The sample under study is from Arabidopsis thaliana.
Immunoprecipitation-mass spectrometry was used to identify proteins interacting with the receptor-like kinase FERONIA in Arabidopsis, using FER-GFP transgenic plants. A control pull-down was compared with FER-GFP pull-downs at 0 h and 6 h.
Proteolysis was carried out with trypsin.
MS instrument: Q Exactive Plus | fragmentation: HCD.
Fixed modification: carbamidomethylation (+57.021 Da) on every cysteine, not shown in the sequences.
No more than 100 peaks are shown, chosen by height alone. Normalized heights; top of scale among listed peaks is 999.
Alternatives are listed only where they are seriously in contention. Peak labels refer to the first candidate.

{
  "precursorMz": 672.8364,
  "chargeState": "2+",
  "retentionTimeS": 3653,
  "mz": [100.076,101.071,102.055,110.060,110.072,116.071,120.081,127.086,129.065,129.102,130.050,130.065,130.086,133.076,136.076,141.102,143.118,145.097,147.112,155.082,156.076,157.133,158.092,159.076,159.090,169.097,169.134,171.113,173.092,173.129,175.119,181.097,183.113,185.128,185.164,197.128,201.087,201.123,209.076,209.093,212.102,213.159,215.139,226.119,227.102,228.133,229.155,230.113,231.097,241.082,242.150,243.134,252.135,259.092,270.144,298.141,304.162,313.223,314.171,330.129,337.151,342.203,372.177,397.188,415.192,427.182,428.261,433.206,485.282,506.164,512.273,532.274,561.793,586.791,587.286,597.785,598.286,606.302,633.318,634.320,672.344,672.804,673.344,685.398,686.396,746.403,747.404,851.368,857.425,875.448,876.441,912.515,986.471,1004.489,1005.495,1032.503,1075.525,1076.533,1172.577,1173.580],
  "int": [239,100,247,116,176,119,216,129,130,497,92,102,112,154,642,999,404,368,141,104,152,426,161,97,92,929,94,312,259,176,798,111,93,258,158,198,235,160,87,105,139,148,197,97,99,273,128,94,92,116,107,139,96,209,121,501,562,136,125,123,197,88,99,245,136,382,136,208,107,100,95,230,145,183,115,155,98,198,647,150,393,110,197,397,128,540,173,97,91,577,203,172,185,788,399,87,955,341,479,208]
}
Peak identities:
175.119	y1
304.162	y2
433.206	y3
532.274	y4
633.318	y5
746.403	y6
875.448	y7
1004.489	y8
1075.525	y9
1172.577	y10
586.791	y10 2+
173.092	b2
270.144	b3
158.092	y1-NH3
415.192	y3-H2O
986.471	y8-H2O
155.082	b2-H2O
252.135	b3-H2O
145.097	a2
242.150	a3
298.141	internal PAE
330.129	internal AEE
372.177	internal EEL
427.182	internal PAEE
102.055	imm E
634.320	y5 13C
747.404	y6 13C
1005.495	y8 13C
1076.533	y9 13C
1173.580	y10 13C
Peptide matches:
- ATPAEELTVEER - very strong
PTMs: none; Molecular formula: C56H93N15O23; Monoisotopic mass: 1343.6569 Da; Intensity explained: 43%; Bonds covered: 10 of 11; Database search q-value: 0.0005